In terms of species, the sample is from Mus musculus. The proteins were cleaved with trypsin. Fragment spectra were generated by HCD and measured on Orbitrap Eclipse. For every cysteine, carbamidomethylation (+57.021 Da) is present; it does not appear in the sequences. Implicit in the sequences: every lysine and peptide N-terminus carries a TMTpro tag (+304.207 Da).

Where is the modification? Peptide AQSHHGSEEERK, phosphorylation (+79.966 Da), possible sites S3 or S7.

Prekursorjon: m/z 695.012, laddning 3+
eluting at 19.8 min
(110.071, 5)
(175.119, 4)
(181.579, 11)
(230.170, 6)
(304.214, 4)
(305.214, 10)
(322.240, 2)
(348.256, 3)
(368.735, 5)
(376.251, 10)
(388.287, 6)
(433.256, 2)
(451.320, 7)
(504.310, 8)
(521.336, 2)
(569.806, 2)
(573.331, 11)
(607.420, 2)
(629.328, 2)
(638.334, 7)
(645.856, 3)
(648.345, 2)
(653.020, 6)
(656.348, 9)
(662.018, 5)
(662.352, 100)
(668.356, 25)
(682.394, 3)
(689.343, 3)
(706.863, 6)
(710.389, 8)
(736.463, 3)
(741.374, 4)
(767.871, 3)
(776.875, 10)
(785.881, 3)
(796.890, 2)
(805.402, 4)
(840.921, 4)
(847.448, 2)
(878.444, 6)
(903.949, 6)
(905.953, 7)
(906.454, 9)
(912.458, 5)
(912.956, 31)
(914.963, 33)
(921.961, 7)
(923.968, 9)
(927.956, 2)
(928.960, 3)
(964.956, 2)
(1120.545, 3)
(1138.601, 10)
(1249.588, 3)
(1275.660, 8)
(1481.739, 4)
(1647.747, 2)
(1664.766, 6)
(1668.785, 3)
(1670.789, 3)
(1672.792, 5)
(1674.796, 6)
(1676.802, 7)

S3 is the modified position, so the peptide reads AQS[Phospho]HHGSEEERK. Agreement with y(8)++ at 638.334, y(7) at 1138.601 and y(8) at 1275.660 is found for S3 but not for S7.

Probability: 99%
Assigned peaks: 451.320 is y(1); 607.420 is y(2); 304.214 is y(2)++; 736.463 is y(3); 368.735 is y(3)++; 433.256 is y(4)++; 1138.601 is y(7); 569.806 is y(7)++; 1275.660 is y(8); 638.334 is y(8)++; 706.863 is y(9)++; 376.251 is b(1); 504.310 is b(2); 629.328 is y(8)-H2O++; 1481.739 is y(10)-H3PO4; 741.374 is y(10)-H3PO4++; 805.402 is y(11)-H3PO4++; 573.331 is b(3)-H3PO4; 710.389 is b(4)-H3PO4; 847.448 is b(5)-H3PO4; 1120.545 is b(8)-H3PO4; 1249.588 is b(9)-H3PO4; 767.871 is b(11)-H3PO4++; 348.256 is a(1); 662.352 is p-H3PO4+++; 110.071 is Imm-H; 305.214 is tag ion